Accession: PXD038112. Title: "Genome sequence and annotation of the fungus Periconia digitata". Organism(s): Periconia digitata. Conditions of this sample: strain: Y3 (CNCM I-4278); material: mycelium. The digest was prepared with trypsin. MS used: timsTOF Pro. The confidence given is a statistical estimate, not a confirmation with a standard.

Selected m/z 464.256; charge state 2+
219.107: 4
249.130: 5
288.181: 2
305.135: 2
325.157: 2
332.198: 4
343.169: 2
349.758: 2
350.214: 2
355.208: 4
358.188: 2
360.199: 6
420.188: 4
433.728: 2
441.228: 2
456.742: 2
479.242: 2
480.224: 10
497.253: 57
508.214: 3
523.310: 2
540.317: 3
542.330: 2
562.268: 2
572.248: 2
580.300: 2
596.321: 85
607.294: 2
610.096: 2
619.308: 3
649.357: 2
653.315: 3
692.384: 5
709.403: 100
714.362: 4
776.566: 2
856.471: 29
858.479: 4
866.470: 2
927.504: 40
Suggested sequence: AFLVHNAR (high, 99%)
Mods: none | Elemental formula: C42H66N14O10 | Theoretical neutral mass: 926.5086 Da | Bond coverage: 5 of 7 | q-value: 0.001 | Protein: 60S ribosomal protein L32 (PDIGIT_LOCUS14046, A0A9W4UR92) | Taxon: Periconia digitata | Observed mass: 926.497 Da | Residues whose order the peaks leave open: N6-R8
Assignments:
m/z 249.130: y(4)^2
m/z 332.198: b(3)
m/z 343.169: y(3)-NH3
m/z 350.214: int. LVH
m/z 355.208: y(6)^2
m/z 360.199: y(3)
m/z 479.242: y(4)-H2O
m/z 480.224: y(4)-NH3
m/z 497.253: y(4)
m/z 596.321: y(5)
m/z 692.384: y(6)-NH3
m/z 709.403: y(6)
m/z 856.471: y(7)
m/z 927.504: precursor